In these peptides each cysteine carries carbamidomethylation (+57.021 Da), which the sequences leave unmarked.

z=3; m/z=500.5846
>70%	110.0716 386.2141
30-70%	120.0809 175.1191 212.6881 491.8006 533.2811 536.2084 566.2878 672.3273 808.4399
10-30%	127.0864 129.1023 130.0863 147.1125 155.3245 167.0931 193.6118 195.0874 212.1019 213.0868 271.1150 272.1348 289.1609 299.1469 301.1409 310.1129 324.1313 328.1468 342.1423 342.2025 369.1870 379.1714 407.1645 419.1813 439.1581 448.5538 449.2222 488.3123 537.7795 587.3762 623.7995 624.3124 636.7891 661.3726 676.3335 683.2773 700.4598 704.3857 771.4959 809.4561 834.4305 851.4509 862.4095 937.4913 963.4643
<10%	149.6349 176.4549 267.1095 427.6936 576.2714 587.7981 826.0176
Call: none found

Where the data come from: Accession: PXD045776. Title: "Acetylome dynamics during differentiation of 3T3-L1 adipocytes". Organism of origin: Mus musculus. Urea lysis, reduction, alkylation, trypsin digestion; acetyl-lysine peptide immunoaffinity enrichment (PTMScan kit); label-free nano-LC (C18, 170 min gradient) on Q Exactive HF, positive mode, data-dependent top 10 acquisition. Conditions of this sample: strain: 3T3-L1; material: differentiating adipocyte cells; extract: acetyl-lysine peptide immunoaffinity enrichment. Protease: trypsin. The instrument was Q Exactive HF.